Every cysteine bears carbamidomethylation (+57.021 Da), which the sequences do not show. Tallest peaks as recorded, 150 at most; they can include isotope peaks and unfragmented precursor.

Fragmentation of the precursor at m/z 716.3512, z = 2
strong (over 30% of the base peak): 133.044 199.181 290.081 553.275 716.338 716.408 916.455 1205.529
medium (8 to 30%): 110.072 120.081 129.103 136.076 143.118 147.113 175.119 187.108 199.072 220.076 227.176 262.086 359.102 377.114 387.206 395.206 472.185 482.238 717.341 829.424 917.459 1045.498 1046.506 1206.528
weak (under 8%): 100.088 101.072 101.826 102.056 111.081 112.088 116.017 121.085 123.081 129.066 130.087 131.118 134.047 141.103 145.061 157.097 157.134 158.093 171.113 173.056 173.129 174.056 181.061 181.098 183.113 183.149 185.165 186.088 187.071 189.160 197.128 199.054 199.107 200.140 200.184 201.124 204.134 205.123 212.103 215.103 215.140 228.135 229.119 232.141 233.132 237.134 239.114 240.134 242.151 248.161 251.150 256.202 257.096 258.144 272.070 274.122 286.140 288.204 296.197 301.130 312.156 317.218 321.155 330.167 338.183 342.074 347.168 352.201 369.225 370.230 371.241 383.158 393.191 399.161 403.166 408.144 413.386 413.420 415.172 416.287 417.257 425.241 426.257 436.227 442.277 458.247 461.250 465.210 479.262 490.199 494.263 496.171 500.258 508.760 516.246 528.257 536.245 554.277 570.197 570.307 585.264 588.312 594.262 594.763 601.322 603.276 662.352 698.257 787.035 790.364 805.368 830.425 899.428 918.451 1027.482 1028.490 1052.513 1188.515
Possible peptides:
#1 LICESLYASGYR (0.99)
Modified residues: only the fixed ones
Molecular formula: C63H98N16O20S
Calculated monoisotopic mass: 1430.6864 Da
Precursor mass error: +1.0 ppm
Share of listed intensity explained: 56%
Bond coverage: 9 of 11
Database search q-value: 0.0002
Species: Homo sapiens
Observed mass: 1430.688 Da
Order not shown by the fragments: L6-Y7
Peak labels: 175.119 y1 +R | 338.183 y2 +Y | 395.206 y3 +G | 482.238 y4 +S | 553.275 y5 +A | 829.424 y7 +LY | 916.455 y8 +S | 1045.498 y9 +E | 1205.529 y10 +C | 227.176 b2 +LI | 387.206 b3 +C | 516.246 b4 +E | 158.093 y1-NH3 | 321.155 y2-NH3 | 465.210 y4-NH3 | 536.245 y5-NH3 | 899.428 y8-NH3 | 1027.482 y9-H2O | 594.262 y10-H2O 2+ | 199.181 a2 | 145.061 SG internal | 173.129 SL-CO internal | 183.113 SL-H2O internal | 201.124 SL internal | 262.086 CE-CO internal | 272.070 CE-H2O internal | 274.122 IC internal | 290.081 CE internal | 312.156 ESL-H2O internal | 330.167 ESL internal | 359.102 CES-H2O internal | 377.114 CES internal | 403.166 ICE internal | 490.199 ICES internal | 102.056 immonium E | 112.088 immonium R-NH3 | 133.044 immonium C(cam) | 136.076 immonium Y | 134.047 immonium C(cam) 13C | 200.184 a2 13C | 554.277 y5 13C | 594.763 y10-H2O 2+ 13C | 830.425 y7 13C | 917.459 y8 13C | 1028.490 y9-H2O 13C | 1046.506 y9 13C | 1206.528 y10 13C

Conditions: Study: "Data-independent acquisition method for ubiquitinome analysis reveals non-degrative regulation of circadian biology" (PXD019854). The sample comes from Homo sapiens. Experimental condition: strain: U2OS; material: cells; treatment: MG132 (proteasome inhibitor); dose: 10 µM; time: 4 h; medium: DMEM with 10% fetal bovine serum; extract: diGly (K-ε-GG) antibody enrichment; fraction: pool P1. The protease used was trypsin. Note that the data were acquired on Q Exactive with HCD fragmentation.